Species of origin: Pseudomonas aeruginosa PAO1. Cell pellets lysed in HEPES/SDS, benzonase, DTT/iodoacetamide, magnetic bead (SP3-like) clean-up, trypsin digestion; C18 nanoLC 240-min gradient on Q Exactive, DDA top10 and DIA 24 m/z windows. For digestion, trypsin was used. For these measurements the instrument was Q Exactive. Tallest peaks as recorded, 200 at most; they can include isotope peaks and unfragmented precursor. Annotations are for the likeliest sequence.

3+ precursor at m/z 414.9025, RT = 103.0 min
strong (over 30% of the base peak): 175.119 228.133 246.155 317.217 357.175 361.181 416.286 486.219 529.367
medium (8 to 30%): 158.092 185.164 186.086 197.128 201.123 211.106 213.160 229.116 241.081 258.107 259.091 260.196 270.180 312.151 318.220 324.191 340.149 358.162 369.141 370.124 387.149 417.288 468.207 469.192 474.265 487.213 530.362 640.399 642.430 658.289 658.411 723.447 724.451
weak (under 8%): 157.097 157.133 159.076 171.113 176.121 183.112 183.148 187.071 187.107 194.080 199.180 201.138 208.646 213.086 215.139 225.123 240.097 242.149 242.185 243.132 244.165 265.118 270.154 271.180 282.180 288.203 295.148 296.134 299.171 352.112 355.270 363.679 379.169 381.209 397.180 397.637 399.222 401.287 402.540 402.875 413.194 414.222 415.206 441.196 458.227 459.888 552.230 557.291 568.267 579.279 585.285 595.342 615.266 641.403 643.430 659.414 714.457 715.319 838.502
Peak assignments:
y4 2+	208.65
b2-NH3	211.11
b2	228.13
y2-H2O	242.19
y2	260.20
int. IVG	270.18
y3	317.22
y3 13C	318.22
b3-NH3	340.15
b3	357.18
int. EEV	358.16
int. QEE-H2O	369.14
int. QEE	387.15
int. EIVG	399.22
b4-H2O	468.21
b4-NH3	469.19
b4	486.22
y5	529.37
a5	557.29
b5	585.29
y6-H2O	640.40
y6-H2O 13C	641.40
y6	658.41
y6 13C	659.41
Possible peptides: {"VQEEVEIVGIK": "99%"}
Mass error: -0.8 ppm | Share of listed intensity explained: 41% | Backbone bonds with an ion: 8 of 10 | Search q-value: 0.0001 | Protein's organism: Pseudomonas aeruginosa | Measured neutral mass: 1241.686 Da